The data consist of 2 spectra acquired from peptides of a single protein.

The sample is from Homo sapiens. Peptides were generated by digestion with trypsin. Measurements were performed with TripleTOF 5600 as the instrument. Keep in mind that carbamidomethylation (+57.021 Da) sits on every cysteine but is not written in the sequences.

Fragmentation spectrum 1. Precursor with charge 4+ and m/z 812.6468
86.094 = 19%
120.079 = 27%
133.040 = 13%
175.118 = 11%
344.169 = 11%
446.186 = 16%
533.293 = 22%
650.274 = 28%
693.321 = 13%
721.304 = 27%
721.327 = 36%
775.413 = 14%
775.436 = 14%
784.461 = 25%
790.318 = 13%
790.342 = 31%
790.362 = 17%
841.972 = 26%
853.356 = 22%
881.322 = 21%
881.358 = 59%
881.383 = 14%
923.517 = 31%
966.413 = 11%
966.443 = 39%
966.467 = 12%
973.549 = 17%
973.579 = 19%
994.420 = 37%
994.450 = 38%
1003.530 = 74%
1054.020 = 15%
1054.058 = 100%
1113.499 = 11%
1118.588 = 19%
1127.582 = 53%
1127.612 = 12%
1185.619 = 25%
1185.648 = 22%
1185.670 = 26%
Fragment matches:
  86.09 Imm-L/I
  120.08 Imm-F
  175.12 y1
  344.17 y2-NH3
  446.19 b3
  533.29 y4
  650.27 b5
  693.32 a6
  721.30 b6
  775.41 y6
  775.44 y13-H2O^2
  784.46 y13^2
  841.97 y14^2
  881.32 b7
  973.55 y8
  994.42 b8
  1003.53 y16^2
  1054.02 y17^2
  1127.58 y18^2
  1185.62 y10
Possible peptides:
1) RECFGACLFTCYDLLRPDVVLETAWR (firm)

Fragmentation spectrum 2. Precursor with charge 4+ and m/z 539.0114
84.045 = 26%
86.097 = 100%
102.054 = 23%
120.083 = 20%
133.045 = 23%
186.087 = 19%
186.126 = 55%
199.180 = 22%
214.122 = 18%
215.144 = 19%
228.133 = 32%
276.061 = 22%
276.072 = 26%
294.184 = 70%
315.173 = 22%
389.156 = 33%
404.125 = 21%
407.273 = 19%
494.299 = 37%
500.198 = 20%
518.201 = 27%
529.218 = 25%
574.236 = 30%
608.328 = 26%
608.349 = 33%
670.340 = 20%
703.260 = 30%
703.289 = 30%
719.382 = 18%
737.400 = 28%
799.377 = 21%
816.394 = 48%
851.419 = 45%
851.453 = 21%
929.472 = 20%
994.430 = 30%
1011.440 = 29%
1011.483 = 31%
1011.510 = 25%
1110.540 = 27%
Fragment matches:
  84.05 Imm-E-H2O
  86.10 Imm-L/I
  102.05 Imm-E
  120.08 Imm-F
  133.05 Imm-C(cam)
  186.09 b2
  186.13 NV-CO internal
  214.12 NV internal
  228.13 IN internal
  294.18 y2
  404.13 QCD internal
  407.27 y3
  494.30 y4
  574.24 b5
  608.35 y5
  703.26 b6
  719.38 y6-H2O
  737.40 y6
  851.42 y7
  994.43 y8-NH3
  1011.44 y8
  1110.54 y9
Possible peptides:
1) GQCDLELINVCNENSLFK (firm)

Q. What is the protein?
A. Clathrin heavy chain 1 (CLTC, Q00610).